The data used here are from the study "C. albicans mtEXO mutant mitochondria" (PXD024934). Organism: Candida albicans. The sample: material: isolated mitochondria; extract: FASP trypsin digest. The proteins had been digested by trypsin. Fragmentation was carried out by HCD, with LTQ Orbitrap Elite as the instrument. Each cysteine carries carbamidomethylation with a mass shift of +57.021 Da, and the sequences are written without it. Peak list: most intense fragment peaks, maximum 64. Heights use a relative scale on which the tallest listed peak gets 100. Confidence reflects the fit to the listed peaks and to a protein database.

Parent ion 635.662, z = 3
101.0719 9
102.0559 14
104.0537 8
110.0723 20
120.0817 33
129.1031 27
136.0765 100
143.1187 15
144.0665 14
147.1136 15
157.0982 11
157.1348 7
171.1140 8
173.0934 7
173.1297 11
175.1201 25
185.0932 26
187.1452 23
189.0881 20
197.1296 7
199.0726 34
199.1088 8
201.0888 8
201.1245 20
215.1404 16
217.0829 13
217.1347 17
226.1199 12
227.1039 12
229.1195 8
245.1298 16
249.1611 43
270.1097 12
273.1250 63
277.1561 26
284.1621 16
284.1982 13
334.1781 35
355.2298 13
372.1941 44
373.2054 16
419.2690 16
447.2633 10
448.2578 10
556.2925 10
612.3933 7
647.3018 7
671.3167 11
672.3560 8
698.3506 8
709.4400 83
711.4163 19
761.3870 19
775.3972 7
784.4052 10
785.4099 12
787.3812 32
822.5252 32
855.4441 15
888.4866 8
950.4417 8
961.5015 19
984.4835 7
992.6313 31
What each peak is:
mz,ion
101.0719,imm. Q
102.0559,imm. E
104.0537,imm. M
120.0817,imm. F
129.1031,y1-18
136.0765,imm. Y
147.1136,y1
373.2054,y3
672.3560,b6
711.4163,y6
787.3812,b7
950.4417,b8
Candidates:
* RMDIGVDYPFPQLPEK	90%
Modified residues: none; Intensity explained: 23%; Bonds covered: 6 of 15; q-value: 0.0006; Neutral mass: 1903.964 Da
Probably co-isolated: YLGILPPVAVAR, charge 2, m/z 634.89; its peaks: y1 175.1201, b2 277.1561, b3 334.1781, b4 447.2633, y7 709.4400, y8 822.5252, y10 992.6313